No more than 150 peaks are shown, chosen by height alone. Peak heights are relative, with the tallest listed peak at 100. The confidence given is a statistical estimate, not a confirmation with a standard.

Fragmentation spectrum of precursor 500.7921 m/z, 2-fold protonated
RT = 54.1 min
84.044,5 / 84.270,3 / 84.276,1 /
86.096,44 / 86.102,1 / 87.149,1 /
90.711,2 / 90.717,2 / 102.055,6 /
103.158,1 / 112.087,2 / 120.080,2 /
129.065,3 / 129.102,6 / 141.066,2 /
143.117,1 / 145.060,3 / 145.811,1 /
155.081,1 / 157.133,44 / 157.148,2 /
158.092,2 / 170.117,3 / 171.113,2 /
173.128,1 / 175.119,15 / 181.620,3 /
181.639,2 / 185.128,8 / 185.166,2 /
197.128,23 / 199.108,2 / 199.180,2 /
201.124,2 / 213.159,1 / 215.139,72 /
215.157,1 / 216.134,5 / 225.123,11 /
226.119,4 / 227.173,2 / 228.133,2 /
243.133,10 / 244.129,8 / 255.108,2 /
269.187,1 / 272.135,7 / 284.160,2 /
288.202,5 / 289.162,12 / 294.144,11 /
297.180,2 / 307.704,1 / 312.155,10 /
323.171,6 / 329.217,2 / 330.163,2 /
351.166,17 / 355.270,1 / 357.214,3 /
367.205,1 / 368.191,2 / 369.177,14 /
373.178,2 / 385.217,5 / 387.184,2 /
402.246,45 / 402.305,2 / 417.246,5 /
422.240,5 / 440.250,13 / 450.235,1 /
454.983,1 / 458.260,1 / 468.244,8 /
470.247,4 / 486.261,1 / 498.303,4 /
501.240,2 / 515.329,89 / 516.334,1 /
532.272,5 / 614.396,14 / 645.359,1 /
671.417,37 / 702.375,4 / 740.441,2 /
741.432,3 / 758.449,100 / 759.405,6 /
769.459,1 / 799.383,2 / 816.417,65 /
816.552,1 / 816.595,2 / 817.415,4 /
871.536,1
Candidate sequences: {"ELSGVILNR": "99%"}
PTMs: none
Calculated monoisotopic mass: 999.5713 Da
Intensity explained: 65%
Bond coverage: 8 of 8
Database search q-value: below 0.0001
Measured neutral mass: 999.570 Da
Ions assigned:
ion	m/z
Imm-E-H2O	84.044
Imm-L/I	86.096
a1	102.055
Imm-R-NH3	112.087
SG internal	145.060
y1-NH3	158.092
LS-CO internal	173.128
y1	175.119
VI-CO internal	185.166
IL-CO internal	199.180
LS internal	201.124
VI internal	213.159
a2	215.139
b2-H2O	225.123
SGV-H2O internal	226.119
IL internal	227.173
LN internal	228.133
b2	243.133
SGV internal	244.129
y2-NH3	272.135
y2	289.162
y5^2	307.704
b3-H2O	312.155
b3	330.163
LSGV internal	357.214
b4-H2O	369.177
y3-NH3	385.217
b4	387.184
y3	402.246
b5-H2O	468.244
y4-NH3	498.303
y4	515.329
y4 M+1	516.334
y5	614.396
y6	671.417
y7-H2O	740.441
y7-NH3	741.432
y7	758.449
y8	871.536

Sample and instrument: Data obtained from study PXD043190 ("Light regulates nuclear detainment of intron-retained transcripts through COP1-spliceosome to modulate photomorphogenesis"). The sample derives from Arabidopsis thaliana. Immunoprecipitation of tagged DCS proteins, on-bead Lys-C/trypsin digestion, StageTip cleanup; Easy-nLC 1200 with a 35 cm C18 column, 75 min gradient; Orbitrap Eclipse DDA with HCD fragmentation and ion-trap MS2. Experimental condition: genotype: DCS2 overexpression (YFP tag); treatment: immunoprecipitation bait DCS2 (YFP tag). enzyme=trypsin. Fragmentation was carried out by HCD.